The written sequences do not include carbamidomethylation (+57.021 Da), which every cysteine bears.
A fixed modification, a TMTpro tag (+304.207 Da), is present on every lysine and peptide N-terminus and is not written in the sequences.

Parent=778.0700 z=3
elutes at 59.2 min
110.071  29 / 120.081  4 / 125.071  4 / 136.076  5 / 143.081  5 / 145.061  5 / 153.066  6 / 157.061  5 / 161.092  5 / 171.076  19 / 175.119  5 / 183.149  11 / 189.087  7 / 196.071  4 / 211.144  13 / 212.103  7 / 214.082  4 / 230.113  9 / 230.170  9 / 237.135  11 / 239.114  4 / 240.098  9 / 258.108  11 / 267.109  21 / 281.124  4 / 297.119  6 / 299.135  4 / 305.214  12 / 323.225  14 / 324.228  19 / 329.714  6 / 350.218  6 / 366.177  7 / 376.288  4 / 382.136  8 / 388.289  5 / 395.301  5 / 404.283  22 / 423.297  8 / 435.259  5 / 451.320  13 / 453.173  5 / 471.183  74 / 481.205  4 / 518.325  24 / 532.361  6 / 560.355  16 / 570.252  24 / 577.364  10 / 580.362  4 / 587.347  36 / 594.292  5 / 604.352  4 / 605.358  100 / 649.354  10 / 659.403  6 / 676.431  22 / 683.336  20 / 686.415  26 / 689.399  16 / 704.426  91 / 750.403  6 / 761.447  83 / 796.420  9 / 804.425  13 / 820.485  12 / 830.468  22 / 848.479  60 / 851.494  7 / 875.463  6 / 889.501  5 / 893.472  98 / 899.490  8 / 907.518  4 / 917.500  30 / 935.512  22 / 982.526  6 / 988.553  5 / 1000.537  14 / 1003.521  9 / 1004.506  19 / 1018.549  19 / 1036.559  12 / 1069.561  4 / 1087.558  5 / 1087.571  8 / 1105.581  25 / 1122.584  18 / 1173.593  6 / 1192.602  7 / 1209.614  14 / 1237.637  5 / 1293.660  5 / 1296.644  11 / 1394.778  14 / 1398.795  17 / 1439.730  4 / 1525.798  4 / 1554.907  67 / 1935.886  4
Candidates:
- VNSVGSSTSSTQPLLVHEDA (99%)
Molecular formula: C92[13C]7H163N25[15N]2O37
Monoisotopic mass: 2331.1879 Da
Cleavages seen: 15 of 19
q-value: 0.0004
Residues the ladder does not order: T11-Q12, H17-A20
What each peak is:
* 110.071 = H immonium
* 145.061 = int(GS)
* 161.092 = int(ST-CO)
* 171.076 = int(ST-H2O)
* 183.149 = int(PL-CO)
* 189.087 = int(ST)
* 211.144 = int(PL)
* 212.103 = int(TQ-H2O)
* 230.113 = int(TQ)
* 237.135 = int(VH)
* 239.114 = int(HE-CO)
* 267.109 = int(HE)
* 305.214 = cleaved tag
* 324.228 = int(PLL)
* 350.218 = int(LVH)
* 366.177 = int(VHE)
* 376.288 = a(1)
* 382.136 = int(HED)
* 404.283 = b(1)
* 423.297 = int(PLLV)
* 453.173 = y(4)-H2O
* 471.183 = y(4)
* 481.205 = int(VHED)
* 518.325 = b(2)
* 560.355 = int(PLLVH)
* 570.252 = y(5)
* 577.364 = a(3)
* 587.347 = b(3)-H2O
* 605.358 = b(3)
* 676.431 = a(4)
* 683.336 = y(6)
* 686.415 = b(4)-H2O
* 689.399 = int(PLLVHE)
* 704.426 = b(4)
* 761.447 = b(5)
* 796.420 = y(7)
* 820.485 = a(6)
* 830.468 = b(6)-H2O
* 848.479 = b(6)
* 875.463 = y(8)-H2O
* 893.472 = y(8)
* 907.518 = a(7)
* 917.500 = b(7)-H2O
* 935.512 = b(7)
* 1003.521 = y(9)-H2O
* 1004.506 = y(9)-NH3
* 1018.549 = b(8)-H2O
* 1036.559 = b(8)
* 1105.581 = b(9)-H2O
* 1122.584 = y(10)
* 1209.614 = y(11)
* 1293.660 = b(11)-H2O
* 1296.644 = y(12)
* 1439.730 = b(12)

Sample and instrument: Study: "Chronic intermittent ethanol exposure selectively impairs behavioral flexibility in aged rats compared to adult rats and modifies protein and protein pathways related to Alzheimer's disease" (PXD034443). organism=Rattus norvegicus. Conditions of this sample: material: hippocampus; time: young adult (8 weeks old at start); tmt mix: ethanol gavage and water gavage rats; fraction: 18. The proteins underwent trypsin digestion. Spectra from Q Exactive HF.